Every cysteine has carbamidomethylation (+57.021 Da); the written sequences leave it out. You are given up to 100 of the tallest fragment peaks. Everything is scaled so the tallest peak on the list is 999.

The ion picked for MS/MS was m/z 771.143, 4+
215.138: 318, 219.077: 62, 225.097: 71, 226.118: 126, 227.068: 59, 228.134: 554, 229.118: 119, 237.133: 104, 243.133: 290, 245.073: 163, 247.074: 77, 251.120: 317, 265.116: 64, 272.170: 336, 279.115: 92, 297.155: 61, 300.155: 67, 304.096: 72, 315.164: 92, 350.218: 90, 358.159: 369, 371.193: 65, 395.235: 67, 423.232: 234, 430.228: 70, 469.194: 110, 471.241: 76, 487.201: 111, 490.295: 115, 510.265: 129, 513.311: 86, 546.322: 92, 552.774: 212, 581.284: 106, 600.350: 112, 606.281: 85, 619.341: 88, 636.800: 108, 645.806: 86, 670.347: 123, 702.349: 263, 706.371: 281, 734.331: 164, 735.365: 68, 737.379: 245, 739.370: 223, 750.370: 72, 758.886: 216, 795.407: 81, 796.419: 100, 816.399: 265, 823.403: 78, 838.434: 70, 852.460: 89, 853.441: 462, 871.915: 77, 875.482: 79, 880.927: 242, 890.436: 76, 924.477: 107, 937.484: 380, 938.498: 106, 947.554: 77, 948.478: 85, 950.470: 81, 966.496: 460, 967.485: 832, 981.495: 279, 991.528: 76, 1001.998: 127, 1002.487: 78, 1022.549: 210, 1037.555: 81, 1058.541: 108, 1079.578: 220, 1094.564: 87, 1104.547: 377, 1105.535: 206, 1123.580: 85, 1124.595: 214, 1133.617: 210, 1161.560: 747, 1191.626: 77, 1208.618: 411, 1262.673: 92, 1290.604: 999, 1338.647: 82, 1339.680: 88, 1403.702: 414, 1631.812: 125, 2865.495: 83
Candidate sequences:
- NLSVVHSTQIEIEDIIEGHNFSETLTR (secure, 99%)
Theoretical neutral mass: 3080.5415 Da | Bond coverage: 19 of 26 | Protein match: Endoplasmic reticulum chaperone BIP (BIP, A0A509AJG0) | Taxon: Plasmodium berghei | Precursor neutral mass: 3080.543 Da
Ions assigned: 215.138 int. TL, 225.097 int. HS, 228.134 b2, 229.118 int. DI, 237.133 int. VH, 243.133 int. IE, 297.155 b3-H2O, 300.155 int. IEG, 315.164 b3, 358.159 int. IED, 371.193 int. QIE, 423.232 int. SVVH, 430.228 int. STQI, 471.241 int. IEDI, 487.201 int. EIED, 490.295 y4, 513.311 b5, 552.774 y9++, 581.284 y10++, 619.341 y5, 636.800 y11-H2O++, 645.806 y11++, 702.349 y12++, 706.371 y6, 750.370 y13-NH3++, 758.886 y13++, 816.399 y14++, 838.434 b8, 853.441 y7, 871.915 y15-H2O++, 880.927 y15++, 937.484 y16++, 938.498 a9, 948.478 b9-H2O, 950.470 y8-NH3, 966.496 b9, 967.485 y8, 1001.998 y17++, 1058.541 y18++, 1079.578 b10, 1104.547 y9, 1161.560 y10, 1208.618 b11, 1290.604 y11, 1338.647 b24-NH3++, 1403.702 y12, 1631.812 y14

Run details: Peptides were generated by digestion with trypsin. Instrument | Q Exactive Plus.